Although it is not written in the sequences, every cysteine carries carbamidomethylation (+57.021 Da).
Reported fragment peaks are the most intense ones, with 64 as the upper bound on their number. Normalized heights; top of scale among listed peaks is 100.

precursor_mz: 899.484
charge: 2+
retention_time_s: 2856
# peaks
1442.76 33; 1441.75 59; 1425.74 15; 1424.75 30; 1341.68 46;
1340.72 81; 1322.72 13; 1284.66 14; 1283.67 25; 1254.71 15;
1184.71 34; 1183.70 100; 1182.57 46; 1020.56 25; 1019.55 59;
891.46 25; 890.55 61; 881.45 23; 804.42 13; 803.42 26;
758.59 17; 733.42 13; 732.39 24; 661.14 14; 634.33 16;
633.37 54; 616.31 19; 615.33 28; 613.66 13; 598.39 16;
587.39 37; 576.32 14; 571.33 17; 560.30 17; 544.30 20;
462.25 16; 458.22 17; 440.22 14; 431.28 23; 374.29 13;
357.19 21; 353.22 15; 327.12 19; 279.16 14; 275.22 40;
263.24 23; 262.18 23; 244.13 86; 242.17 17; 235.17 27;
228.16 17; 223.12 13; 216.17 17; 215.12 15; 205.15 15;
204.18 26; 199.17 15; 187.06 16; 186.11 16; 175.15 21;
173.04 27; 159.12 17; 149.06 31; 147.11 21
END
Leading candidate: YVSQHPGGVDTLLGVAGK
Conf.: firm, 99%
PTMs: none
Cleavages seen: 11 of 17
Protein match: Cytochrome b5, putative (Tb11.01.5225, Q382H2)
Location: 33-50
Explained peaks:
y1: 147.11
y2: 204.18
y3: 275.22
y4: 374.29
y5: 431.28
y6: 544.30
y8: 758.59
y13: 1183.70
y14++: 661.14
b2: 263.24
b5: 615.33
b11++: 571.33
b12: 1254.71
b14: 1424.75
y2-H2O: 186.11
y2-NH3: 187.06
b5-NH3: 598.39
a2: 235.17
a5: 587.39
precursor-H2O++: 890.55
y13 iso1: 1184.71
b14 iso1: 1425.74

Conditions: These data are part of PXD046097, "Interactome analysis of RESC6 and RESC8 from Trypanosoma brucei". Source species: Trypanosoma brucei. Protease: trypsin. Spectra from Orbitrap Fusion Lumos, fragmentation method HCD. The fragment scans are low resolution (about ±0.5 m/z).